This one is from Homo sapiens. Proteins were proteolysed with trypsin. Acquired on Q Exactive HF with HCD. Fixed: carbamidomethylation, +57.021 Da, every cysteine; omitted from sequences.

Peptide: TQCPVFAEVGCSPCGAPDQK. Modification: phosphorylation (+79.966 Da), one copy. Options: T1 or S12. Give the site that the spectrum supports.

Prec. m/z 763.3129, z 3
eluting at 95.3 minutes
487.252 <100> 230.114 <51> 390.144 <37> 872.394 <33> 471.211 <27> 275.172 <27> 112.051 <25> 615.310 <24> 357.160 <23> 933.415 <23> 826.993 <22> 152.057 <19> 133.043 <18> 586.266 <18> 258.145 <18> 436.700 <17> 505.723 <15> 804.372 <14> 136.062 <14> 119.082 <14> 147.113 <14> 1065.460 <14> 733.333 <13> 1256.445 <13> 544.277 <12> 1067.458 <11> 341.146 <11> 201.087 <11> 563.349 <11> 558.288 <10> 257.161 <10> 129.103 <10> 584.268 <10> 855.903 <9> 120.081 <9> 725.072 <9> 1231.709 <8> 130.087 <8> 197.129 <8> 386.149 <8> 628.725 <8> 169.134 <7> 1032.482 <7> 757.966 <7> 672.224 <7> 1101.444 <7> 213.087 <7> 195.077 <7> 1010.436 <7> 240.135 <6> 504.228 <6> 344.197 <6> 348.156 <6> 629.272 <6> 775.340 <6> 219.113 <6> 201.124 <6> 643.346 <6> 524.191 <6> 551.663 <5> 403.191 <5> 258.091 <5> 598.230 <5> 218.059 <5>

The assignment to S12 agrees with b(2) at 230.114, b(3) at 390.144 and b(8) at 933.415, while the assignment to T1 does not. The modified residue is S12: TQCPVFAEVGCS(ph)PCGAPDQK.

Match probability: 99%
Peaks accounted for: 487.252 y(4); 230.114 b(2); 390.144 b(3); 872.394 y(8); 471.211 y(9)-H3PO4++; 275.172 y(2); 615.310 y(6); 357.160 CPV internal; 933.415 b(8); 133.043 imm. C(cam); 586.266 b(5); 258.145 y(2)-NH3; 436.700 y(8)++; 804.372 b(7); 147.113 y(1); 733.333 b(6); 1256.445 y(11); 544.277 PVFAE internal; 341.146 PDQ internal; 201.087 AE internal; 558.288 y(5); 257.161 y(2)-H2O; 129.103 y(1)-H2O; 120.081 imm. F; 130.087 y(1)-NH3; 197.129 PV internal; 386.149 QCP internal; 628.725 y(11)++; 169.134 PV-CO internal; 1032.482 b(9); 1101.444 y(10)-H3PO4; 213.087 b(2)-NH3; 504.228 CPVF internal; 344.197 PVF internal; 348.156 FAE internal; 629.272 y(12)-H3PO4++; 775.340 y(7); 219.113 FA internal; 643.346 PVFAEV internal; 258.091 CP internal; 598.230 PCGAPD internal; 218.059 GC internal